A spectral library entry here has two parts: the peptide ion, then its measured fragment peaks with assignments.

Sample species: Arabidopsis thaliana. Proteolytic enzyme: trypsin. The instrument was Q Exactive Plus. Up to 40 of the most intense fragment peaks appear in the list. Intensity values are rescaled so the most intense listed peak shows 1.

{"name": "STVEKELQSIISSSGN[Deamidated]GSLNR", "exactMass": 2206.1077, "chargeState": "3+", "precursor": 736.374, "peak_mz": [159.09,169.10,173.13,175.12,189.09,201.12,203.12,212.10,216.10,248.16,270.14,279.10,330.11,347.14,349.21,401.19,418.21,446.21,462.29,492.75,501.76,535.29,546.30,648.36,661.32,718.35,795.43,805.38,892.41,894.50,915.48,979.44,984.50,1002.51,1025.53,1056.55,1092.52,1115.60,1124.61,1255.65], "rel": [0.13,0.07,0.15,0.16,0.07,0.13,0.12,0.09,1.00,0.08,0.07,0.10,0.08,0.64,0.13,0.08,0.08,0.16,0.10,0.08,0.07,0.08,0.37,0.26,0.16,0.39,0.37,0.30,0.28,0.28,0.09,0.48,0.15,0.18,0.64,0.08,0.17,0.13,0.19,0.14], "annotation": ["","","","y1","b2","","","","","","b3-H2O","","","","","","","","","b9-H2O²⁺","b9²⁺","","y5","","y6","y7","","y8","y9","","b8","y10","b9-H2O","b9","","","y11","b10","",""]}
How sure: 0.98